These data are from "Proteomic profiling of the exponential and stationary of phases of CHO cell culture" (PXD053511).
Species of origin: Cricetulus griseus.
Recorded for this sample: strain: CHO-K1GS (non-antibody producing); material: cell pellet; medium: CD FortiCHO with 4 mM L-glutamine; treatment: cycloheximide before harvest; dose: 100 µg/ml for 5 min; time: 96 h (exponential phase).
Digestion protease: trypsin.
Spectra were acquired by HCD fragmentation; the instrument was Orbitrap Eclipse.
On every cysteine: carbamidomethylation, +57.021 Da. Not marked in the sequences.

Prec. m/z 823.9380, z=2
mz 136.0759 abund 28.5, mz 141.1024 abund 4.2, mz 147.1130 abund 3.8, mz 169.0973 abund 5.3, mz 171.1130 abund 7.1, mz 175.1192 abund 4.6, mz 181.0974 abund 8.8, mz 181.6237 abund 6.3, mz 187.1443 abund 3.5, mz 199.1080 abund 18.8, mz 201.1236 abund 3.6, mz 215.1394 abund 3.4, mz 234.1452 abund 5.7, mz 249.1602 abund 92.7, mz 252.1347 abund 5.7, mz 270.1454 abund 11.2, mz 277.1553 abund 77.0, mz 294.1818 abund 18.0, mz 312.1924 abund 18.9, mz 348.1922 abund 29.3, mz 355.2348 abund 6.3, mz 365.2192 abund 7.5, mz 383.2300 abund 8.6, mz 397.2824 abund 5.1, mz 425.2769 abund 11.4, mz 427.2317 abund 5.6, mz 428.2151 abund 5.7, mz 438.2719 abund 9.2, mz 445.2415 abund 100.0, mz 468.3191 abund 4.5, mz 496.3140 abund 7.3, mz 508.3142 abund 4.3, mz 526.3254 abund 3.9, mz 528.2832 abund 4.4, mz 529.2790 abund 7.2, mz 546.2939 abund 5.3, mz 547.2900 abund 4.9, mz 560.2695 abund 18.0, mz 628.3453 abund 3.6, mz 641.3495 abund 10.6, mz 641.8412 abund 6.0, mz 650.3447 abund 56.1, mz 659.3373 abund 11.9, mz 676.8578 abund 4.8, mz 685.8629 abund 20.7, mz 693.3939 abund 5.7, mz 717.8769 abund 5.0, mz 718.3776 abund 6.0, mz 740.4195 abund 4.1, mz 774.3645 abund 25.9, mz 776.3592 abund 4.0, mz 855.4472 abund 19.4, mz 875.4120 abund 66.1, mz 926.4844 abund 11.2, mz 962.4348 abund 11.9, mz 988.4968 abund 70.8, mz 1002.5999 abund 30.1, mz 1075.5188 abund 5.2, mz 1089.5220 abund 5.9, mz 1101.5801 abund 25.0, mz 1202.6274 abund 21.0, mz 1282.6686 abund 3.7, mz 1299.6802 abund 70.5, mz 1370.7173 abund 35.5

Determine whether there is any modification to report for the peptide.
No, none to report.

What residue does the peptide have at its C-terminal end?
Lysine, written K.

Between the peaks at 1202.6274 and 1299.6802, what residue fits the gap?
Gap: 97.0528 | Match: proline (P) | Residue mass: 97.0528

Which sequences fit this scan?
YIAPTILTDVDPNSK
Probability: 99%

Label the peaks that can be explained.
b4 445.2415, a2 249.1602, b2 277.1553, y9 988.4968, b12 1299.6802, y8 875.4120, y12(2+) 650.3447, y13 1370.7173, b3 348.1922, imm(Y) 136.0759, y7 774.3645, y10 1101.5801, b11 1202.6274, y13(2+) 685.8629, internal PTI 312.1924, internal PT 199.1080, internal PTI-H2O 294.1818, y5 560.2695, y6 659.3373, internal PTIL 425.2769, internal APT 270.1454, internal PTILTD 641.3495, internal PT-H2O 181.0974, internal IAPT 383.2300, internal PT-CO 171.1130, y2 234.1452, internal APT-H2O 252.1347, y4-NH3 428.2151, b4-H2O 427.2317, b5 546.2939, internal AP 169.0973, y13-H2O(2+) 676.8578, b5-H2O 528.2832, internal AP-CO 141.1024, internal PTILT 526.3254, y1 147.1130, internal TI-CO 187.1443, internal TI 215.1394

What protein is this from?
Aldehyde dehydrogenase (LOC100757658, A0A9J7GDZ1), residues 312 to 326 (other genes whose proteins hold it: 1).